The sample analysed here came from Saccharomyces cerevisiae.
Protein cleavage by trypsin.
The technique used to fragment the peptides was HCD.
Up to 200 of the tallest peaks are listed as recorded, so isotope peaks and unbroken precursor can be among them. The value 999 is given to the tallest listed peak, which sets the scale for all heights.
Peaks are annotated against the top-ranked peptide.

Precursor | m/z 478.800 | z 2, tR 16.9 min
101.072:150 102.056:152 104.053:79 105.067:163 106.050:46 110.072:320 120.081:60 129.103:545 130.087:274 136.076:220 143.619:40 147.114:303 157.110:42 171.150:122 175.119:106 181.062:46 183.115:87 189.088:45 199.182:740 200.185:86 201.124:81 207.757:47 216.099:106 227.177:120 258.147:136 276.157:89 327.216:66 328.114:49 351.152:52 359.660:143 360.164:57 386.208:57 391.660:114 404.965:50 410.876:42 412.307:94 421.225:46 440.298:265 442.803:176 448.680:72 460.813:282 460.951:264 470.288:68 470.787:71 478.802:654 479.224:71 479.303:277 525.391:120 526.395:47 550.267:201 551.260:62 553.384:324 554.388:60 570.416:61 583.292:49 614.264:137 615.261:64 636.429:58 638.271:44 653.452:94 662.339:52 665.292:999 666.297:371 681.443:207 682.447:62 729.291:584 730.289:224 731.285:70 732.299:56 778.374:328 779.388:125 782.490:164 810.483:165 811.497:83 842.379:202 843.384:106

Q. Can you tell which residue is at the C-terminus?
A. Lysine (K)

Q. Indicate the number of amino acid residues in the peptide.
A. A total of 8 residues.

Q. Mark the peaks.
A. 147.114 [y1 +K] | 276.157 [y2 +E] | 327.216 [b3 +RGI] | 440.298 [b4 +L] | 553.384 [b5 +L] | 681.443 [b6 +Q] | 810.483 [b7 +E] | 129.103 [y1-H2O] | 130.087 [y1-NH3] | 258.147 [y2-H2O] | 386.208 [y3-H2O] | 782.490 [y7-H2O] | 412.307 [a4] | 525.391 [a5] | 653.452 [a6] | 470.288 [parent-NH3²⁺] | 478.802 [parent²⁺] | 101.072 [imm Q] | 102.056 [imm E] | 470.787 [parent-NH3²⁺ iso1] | 479.303 [parent²⁺ iso1] | 526.395 [a5 iso1] | 554.388 [b5 iso1] | 682.447 [b6 iso1]

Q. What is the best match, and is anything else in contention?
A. RGILLQEK, probability 0.99